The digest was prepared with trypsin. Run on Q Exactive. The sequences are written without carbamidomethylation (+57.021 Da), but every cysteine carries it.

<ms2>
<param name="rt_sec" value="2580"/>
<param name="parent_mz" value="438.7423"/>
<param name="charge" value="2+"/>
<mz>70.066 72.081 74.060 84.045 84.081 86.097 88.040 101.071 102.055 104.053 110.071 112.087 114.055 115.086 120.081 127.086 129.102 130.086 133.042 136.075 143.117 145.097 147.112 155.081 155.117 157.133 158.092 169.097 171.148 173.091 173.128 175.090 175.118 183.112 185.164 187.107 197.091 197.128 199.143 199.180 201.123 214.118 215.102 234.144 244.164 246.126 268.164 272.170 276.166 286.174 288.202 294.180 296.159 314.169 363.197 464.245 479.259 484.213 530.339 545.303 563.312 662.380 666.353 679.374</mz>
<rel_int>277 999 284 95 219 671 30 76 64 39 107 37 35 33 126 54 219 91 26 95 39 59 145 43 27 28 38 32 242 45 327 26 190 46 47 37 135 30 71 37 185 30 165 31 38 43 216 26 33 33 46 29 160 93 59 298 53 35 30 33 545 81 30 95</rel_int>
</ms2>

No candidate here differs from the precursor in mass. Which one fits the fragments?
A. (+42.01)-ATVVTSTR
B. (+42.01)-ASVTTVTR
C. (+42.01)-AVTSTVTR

Answer: A ((+42.01)-ATVVTSTR). Count the b and y ions that match: 9 for A, 3 for B and 5 for C.

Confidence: 0.99
Interpreted peaks:
imm V	72.081
imm T	74.060
imm R-17	112.087
b1	114.055
y1-17	158.092
y1	175.118
a2	187.107
b2-18	197.091
b2	215.102
y2	276.166
a3	286.174
b3-18	296.159
b3	314.169
y3	363.197
y4	464.245
y5-18	545.303
y5	563.312
y6	662.380